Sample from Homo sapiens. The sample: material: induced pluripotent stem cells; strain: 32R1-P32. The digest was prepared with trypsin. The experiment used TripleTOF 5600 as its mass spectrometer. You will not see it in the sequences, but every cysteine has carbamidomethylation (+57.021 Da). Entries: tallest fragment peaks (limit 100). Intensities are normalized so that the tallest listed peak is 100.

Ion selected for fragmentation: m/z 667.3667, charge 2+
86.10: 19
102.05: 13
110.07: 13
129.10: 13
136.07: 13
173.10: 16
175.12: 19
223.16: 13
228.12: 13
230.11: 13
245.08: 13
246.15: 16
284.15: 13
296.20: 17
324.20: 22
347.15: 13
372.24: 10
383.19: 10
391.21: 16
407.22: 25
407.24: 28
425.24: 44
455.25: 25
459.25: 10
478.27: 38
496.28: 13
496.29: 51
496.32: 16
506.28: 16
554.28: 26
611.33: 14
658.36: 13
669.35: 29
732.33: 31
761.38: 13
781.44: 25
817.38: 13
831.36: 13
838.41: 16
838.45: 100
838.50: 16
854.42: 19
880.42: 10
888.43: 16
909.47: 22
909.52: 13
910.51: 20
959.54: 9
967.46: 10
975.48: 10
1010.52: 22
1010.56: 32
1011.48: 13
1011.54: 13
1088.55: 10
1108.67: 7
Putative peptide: [Gln->pyro-Glu]-QIVTAGLGDHLAR
Estimated confidence: confident, 99%
PTMs: cyclisation to pyroglutamate on the N-terminus | Elemental formula: C58H96N18O18 | Calculated monoisotopic mass: 1332.7150 Da | Intensity explained: 47% | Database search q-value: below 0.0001 | Protein: Probable ATP-dependent RNA helicase DHX37 (DHX37, Q8IY37) | Position in protein: 927-939 | Measured neutral mass: 1332.719 Da | Order taken from the database: Q1-V3, L7-G8
What each peak is: 86.10 = immonium L/I | 110.07 = immonium H | 175.12 = y1 | 230.11 = internal TAG | 246.15 = y2 | 296.20 = a3 | 324.20 = b3 | 391.21 = y7^2+ | 425.24 = b4 | 455.25 = y9^2+ | 478.27 = b5-H2O | 496.28 = b5 | 496.29 = y4 | 611.33 = y5 | 658.36 = precursor-H2O^2+ | 781.44 = y7 | 838.45 = y8 | 975.48 = b10 | 1010.56 = y10 | 1088.55 = b11